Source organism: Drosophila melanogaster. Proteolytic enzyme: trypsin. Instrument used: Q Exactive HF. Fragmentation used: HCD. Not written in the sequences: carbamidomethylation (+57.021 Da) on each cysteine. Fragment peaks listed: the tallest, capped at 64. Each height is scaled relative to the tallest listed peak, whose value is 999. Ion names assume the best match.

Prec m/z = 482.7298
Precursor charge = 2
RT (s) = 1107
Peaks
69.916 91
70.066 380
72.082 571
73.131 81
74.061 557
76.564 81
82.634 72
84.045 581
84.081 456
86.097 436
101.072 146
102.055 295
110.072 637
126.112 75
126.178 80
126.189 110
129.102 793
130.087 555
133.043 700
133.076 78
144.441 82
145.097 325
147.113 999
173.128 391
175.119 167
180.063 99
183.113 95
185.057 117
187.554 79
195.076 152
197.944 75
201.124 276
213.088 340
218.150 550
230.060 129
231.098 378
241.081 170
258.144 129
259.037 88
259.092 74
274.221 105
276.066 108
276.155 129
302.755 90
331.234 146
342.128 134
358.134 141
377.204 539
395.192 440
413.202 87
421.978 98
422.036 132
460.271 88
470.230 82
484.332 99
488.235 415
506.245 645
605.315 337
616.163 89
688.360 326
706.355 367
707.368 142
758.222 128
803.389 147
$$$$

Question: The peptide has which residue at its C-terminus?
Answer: K = lysine.

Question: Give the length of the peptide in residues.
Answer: Length: 8 residues.

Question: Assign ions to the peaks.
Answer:
  147.11 y1
  276.16 y2
  377.20 y3
  506.25 y4
  605.32 y5
  706.36 y6
  259.09 b2
  129.10 y1-18
  130.09 y1-17
  258.14 y2-18
  488.24 y4-18
  688.36 y6-18
  241.08 b2-18
  342.13 b3-18
  102.06 a1
  231.10 a2
  72.08 immonium V
  74.06 immonium T
  84.05 immonium E-18
  84.08 immonium K-17

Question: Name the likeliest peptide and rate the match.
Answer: EETVETEK
Est. probability: 99%

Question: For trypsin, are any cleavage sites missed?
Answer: No missed cleavages.

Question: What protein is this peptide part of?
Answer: Actin-related protein 1 (Arp1, P45889), residues 231 to 238.

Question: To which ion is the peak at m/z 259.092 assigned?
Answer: m/z 259.092 corresponds to b2, i.e. the first 2 residues (EE), charge 1+.